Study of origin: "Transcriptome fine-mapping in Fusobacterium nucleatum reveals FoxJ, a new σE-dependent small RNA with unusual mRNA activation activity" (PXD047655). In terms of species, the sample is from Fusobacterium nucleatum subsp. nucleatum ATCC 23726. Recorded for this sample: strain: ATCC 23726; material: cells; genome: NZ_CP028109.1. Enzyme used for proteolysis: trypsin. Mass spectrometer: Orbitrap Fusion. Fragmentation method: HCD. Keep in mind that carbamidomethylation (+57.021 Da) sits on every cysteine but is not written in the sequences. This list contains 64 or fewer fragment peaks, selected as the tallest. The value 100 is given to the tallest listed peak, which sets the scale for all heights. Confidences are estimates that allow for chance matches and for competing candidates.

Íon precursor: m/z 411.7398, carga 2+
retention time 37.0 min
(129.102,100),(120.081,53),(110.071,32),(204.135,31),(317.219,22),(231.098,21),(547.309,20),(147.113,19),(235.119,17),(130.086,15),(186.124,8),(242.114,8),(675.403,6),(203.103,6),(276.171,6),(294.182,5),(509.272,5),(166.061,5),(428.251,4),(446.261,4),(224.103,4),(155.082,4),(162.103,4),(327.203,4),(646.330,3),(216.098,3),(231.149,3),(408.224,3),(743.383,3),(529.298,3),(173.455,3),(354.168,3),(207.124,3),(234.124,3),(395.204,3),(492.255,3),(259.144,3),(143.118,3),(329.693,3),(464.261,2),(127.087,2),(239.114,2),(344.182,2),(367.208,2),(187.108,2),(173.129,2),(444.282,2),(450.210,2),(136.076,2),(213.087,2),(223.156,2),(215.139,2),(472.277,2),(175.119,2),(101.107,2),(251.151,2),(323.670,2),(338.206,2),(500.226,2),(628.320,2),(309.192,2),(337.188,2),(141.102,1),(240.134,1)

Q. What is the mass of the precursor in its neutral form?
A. 821.465 Da, from (m/z − 1.00728) × 2.

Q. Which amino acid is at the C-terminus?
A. Lysine, written K.

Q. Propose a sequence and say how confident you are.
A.
- FKTEIGK	good, 90%

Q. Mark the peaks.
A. 101.107: immonium K; 120.081: immonium F; 129.102: y1-H2O; 130.086: y1-NH3; 147.113: y1; 186.124: y2-H2O; 187.108: y2-NH3; 204.135: y2; 259.144: b2-NH3; 276.171: b2; 317.219: y3; 329.693: y6-NH3 2+; 338.206: y6 2+; 344.182: TEI internal; 428.251: y4-H2O; 446.261: y4; 472.277: KTEI internal; 529.298: y5-H2O; 547.309: y5; 675.403: y6

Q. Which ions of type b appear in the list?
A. b2.

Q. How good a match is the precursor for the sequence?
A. The computed m/z is 411.7396; the error is therefore +0.4 ppm.